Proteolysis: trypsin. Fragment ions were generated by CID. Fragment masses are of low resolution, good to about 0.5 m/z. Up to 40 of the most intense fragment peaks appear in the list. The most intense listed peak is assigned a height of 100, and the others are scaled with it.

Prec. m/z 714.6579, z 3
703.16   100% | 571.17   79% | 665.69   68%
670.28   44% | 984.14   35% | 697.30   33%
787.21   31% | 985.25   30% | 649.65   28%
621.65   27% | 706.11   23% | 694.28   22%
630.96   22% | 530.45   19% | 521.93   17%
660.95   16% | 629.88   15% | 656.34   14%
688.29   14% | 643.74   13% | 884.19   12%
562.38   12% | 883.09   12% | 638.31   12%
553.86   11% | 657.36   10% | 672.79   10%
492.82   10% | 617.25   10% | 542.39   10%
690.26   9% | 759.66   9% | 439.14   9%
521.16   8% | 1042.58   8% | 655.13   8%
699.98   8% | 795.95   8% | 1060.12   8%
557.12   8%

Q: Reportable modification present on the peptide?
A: Yes, namely a TMT 6/10/11-plex tag on the N-terminus and phosphorylation on S17.

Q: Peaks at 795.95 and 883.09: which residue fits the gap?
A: A gap of 87.14 fits serine (S), residue mass 87.03.

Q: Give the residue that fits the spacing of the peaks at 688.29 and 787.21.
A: That is a gap of 98.92, so it matches valine (V) (residue mass 99.07).

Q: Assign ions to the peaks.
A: 439.14 [y3 +S[+79.9663]PR], 553.86 [y4 +D], 795.95 [y7 +NGA], 883.09 [y8 +S], 492.82 [y9 2+ +T], 542.39 [y10 2+ +V], 630.96 [b4], 688.29 [b5 +G], 787.21 [b6 +V], 530.45 [b9 2+ +NGT], 759.66 [b14 2+], 884.19 [b7-NH3], 521.16 [b9-H2O 2+], 984.14 [y9 or b18 2+]

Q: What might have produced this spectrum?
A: [+229.1629]-GTENGVNGTVTSNGADS[+79.9663]PR
How sure: 98%

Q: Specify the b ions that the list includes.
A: b4, b5, b6, b9 and b14.

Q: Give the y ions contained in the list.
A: y3, y4, y7, y8, y9 and y10.

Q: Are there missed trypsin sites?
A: None present.